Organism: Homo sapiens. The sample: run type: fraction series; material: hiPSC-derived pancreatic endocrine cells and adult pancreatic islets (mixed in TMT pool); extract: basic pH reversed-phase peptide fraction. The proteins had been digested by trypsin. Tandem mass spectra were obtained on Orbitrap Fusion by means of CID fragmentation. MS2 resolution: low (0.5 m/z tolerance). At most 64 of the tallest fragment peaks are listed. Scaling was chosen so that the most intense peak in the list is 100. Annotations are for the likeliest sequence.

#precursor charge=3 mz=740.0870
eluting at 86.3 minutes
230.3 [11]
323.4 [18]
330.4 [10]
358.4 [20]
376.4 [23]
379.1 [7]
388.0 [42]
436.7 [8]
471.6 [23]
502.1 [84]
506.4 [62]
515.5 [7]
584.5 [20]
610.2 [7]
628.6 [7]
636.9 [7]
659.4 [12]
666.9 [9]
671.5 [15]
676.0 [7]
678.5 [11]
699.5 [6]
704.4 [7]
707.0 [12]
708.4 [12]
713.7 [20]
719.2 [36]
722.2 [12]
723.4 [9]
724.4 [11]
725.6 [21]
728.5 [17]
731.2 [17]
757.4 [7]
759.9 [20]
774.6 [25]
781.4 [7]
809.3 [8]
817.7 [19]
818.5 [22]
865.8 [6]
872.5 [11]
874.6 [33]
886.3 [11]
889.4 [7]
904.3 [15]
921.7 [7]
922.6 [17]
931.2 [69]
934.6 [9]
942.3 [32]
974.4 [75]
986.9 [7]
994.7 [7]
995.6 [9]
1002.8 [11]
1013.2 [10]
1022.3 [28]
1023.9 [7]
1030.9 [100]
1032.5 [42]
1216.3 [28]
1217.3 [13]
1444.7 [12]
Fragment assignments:
376.4	y1 +K(tmt)
323.4	y3++ +LR
774.6	y4 +E
388.0	y4++
1002.8	y6 +LD
502.1	y6++
610.2	y8++ +TD
666.9	y9++ +N
731.2	y10++ +Q
874.6	y13++ +LSS
931.2	y14++ +L
358.4	b1 +(tmt)-Q
584.5	b3 +LL
671.5	b4 +S
1444.7	b11
515.5	y2-NH3
628.6	y3-NH3
872.5	y5-NH3
865.8	y13-H2O++
Top hit: (tmt)-QLLSSQNTDLDELRK(tmt)
Estimated probability: 0.99
Elemental formula: C89[13C]8H166N24[15N]2O32
Precursor mass error: +1.0 ppm
Share of listed intensity explained: 34%
Bond coverage: 11 of 14
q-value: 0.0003
Protein match: TBC1 domain family member 22B (TBC1D22B, Q9NU19)
Residues: 191-205
Taxon: Homo sapiens
Precursor neutral mass: 2217.239 Da